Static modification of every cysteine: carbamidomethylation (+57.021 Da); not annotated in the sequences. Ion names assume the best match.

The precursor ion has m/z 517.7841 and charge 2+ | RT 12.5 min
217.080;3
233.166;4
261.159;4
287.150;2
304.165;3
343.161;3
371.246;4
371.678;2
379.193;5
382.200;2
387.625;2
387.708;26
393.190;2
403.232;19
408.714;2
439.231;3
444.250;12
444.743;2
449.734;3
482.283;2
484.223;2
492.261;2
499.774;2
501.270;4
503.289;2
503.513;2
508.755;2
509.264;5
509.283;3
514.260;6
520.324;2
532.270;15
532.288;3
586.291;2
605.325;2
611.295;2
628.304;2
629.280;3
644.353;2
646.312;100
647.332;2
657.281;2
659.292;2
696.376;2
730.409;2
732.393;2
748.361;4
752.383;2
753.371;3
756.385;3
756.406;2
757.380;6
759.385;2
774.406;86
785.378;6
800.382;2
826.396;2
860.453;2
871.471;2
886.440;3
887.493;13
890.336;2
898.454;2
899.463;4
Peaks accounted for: {"y(2) +ER": 304.165, "y(3) +V": 403.232, "y(4) +E": 532.270, "y(5) +N": 646.312, "y(6) +K": 774.406, "y(6)^2": 387.708, "y(7) +L": 887.493, "y(7)^2": 444.250, "b(2) +FL": 261.159, "b(4) +KN": 503.289, "b(7) +EVE": 860.453, "y(4)-18": 514.260, "y(5)-18": 628.304, "y(5)-17": 629.280, "y(6)-18": 756.406, "y(6)-17": 757.380, "y(6)-17^2": 379.193, "b(3)-18": 371.246, "a(2)": 233.166, "prec-17^2": 509.264, "int. NEV": 343.161}
Putative peptide: FLKNEVER 0.99
Elemental formula: C46H75N13O14
Theoretical neutral mass: 1033.5556 Da
Matched intensity: 76%
Cleavages seen: 7 of 7
Species: Homo sapiens
Precursor neutral mass: 1033.554 Da

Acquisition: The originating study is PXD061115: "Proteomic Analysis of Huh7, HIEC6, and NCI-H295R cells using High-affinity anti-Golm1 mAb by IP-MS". Origin (species): Homo sapiens. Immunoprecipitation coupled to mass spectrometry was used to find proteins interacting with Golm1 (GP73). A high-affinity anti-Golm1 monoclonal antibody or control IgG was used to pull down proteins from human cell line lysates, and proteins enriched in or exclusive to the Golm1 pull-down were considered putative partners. The proteins were cleaved with trypsin. The spectra were recorded on Bruker Daltonics timsTOF series.